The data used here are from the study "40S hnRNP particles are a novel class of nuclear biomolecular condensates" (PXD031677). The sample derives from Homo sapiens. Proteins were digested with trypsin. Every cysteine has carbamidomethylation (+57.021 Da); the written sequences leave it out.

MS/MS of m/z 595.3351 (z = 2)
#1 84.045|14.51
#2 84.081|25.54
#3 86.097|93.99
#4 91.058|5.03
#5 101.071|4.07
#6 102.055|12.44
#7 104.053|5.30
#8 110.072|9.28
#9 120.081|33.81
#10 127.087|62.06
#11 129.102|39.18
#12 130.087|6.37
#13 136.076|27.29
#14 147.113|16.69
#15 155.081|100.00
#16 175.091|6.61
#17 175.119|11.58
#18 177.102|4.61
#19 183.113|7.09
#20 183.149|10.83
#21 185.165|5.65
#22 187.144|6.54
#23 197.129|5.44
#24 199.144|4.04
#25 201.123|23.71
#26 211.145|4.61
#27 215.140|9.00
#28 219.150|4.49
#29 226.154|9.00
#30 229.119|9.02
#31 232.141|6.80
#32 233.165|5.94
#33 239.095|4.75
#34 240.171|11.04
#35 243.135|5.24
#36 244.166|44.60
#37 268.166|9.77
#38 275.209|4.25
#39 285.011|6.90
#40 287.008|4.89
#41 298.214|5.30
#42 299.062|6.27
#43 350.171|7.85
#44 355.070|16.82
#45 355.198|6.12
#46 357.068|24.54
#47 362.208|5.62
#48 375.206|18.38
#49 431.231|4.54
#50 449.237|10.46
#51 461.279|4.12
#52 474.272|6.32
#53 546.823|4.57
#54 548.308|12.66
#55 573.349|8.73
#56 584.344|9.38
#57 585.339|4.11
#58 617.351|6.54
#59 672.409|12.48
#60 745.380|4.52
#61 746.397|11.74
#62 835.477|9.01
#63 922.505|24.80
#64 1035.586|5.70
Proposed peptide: GPISYVVVMPK
Confidence: 99%
Precursor mass error: -1.7 ppm
Explained intensity: 68%
Bonds covered: 8 of 10
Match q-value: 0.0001
Source protein: Heterogeneous nuclear ribonucleoprotein L (HNRNPL, P14866)
Position in protein: 126-136
Taxon: Homo sapiens
Measured neutral mass: 1188.656 Da
Peptide ends: one end was not made by the enzyme
Peaks accounted for:
#1 84.045|14.51 <none>
#2 84.081|25.54 <immonium K-NH3>
#3 86.097|93.99 <immonium L/I>
#4 91.058|5.03 <none>
#5 101.071|4.07 <none>
#6 102.055|12.44 <none>
#7 104.053|5.30 <immonium M>
#8 110.072|9.28 <none>
#9 120.081|33.81 <none>
#10 127.087|62.06 <a2>
#11 129.102|39.18 <y1-H2O>
#12 130.087|6.37 <y1-NH3>
#13 136.076|27.29 <immonium Y>
#14 147.113|16.69 <y1>
#15 155.081|100.00 <b2>
#16 175.091|6.61 <none>
#17 175.119|11.58 <none>
#18 177.102|4.61 <none>
#19 183.113|7.09 <internal IS-H2O>
#20 183.149|10.83 <internal PI-CO>
#21 185.165|5.65 <none>
#22 187.144|6.54 <none>
#23 197.129|5.44 <none>
#24 199.144|4.04 <internal VV>
#25 201.123|23.71 <internal IS>
#26 211.145|4.61 <internal PI>
#27 215.140|9.00 <none>
#28 219.150|4.49 <none>
#29 226.154|9.00 <y2-H2O>
#30 229.119|9.02 <none>
#31 232.141|6.80 <none>
#32 233.165|5.94 <none>
#33 239.095|4.75 <none>
#34 240.171|11.04 <a3>
#35 243.135|5.24 <none>
#36 244.166|44.60 <y2>
#37 268.166|9.77 <b3>
#38 275.209|4.25 <none>
#39 285.011|6.90 <none>
#40 287.008|4.89 <none>
#41 298.214|5.30 <internal VVV>
#42 299.062|6.27 <none>
#43 350.171|7.85 <internal SYV>
#44 355.070|16.82 <none>
#45 355.198|6.12 <b4>
#46 357.068|24.54 <none>
#47 362.208|5.62 <internal YVV>
#48 375.206|18.38 <y3>
#49 431.231|4.54 <none>
#50 449.237|10.46 <internal SYVV>
#51 461.279|4.12 <internal YVVV>
#52 474.272|6.32 <y4>
#53 546.823|4.57 <none>
#54 548.308|12.66 <none>
#55 573.349|8.73 <none>
#56 584.344|9.38 <none>
#57 585.339|4.11 <none>
#58 617.351|6.54 <none>
#59 672.409|12.48 <y6>
#60 745.380|4.52 <none>
#61 746.397|11.74 <none>
#62 835.477|9.01 <y7>
#63 922.505|24.80 <y8>
#64 1035.586|5.70 <y9>